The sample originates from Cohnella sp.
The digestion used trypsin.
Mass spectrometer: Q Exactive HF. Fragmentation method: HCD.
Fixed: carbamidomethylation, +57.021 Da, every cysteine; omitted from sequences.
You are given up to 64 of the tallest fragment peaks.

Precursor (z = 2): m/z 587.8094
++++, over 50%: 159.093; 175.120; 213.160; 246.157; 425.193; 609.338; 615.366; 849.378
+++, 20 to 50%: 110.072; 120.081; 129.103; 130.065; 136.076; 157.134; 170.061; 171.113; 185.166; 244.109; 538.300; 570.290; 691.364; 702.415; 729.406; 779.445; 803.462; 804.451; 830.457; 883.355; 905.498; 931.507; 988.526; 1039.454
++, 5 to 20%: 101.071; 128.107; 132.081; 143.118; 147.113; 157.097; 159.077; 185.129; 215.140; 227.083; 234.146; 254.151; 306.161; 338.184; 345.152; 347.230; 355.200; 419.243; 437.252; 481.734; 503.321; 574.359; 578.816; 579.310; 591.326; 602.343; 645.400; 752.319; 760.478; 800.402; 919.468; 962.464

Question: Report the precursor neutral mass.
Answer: Take the m/z, subtract 1.00728, multiply what remains by 2, and you get 1173.604 Da.

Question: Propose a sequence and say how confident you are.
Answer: WGTTNPVIMR
Confidence: secure

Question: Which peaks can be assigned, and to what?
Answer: 175.120 = y1, 306.161 = y2, 419.243 = y3, 615.366 = y5, 729.406 = y6, 830.457 = y7, 931.507 = y8, 988.526 = y9, 244.109 = b2, 345.152 = b3, 159.093 = Imm-W

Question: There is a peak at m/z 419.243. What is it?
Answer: Ion y3 is the peak at m/z 419.243: the last 3 residues (IMR), charge 1+.

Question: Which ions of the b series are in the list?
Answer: b2 and b3.

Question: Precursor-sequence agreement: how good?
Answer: The calculated m/z equals 587.8055; accordingly, the error equals +6.6 ppm.

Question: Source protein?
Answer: Membrane protease subunit (Stomatin/prohibitin family) (DFP98_10739, A0A3D9KCB2, Cohnella phaseoli), residues 107 to 116; number of other genes with the same peptide: 1.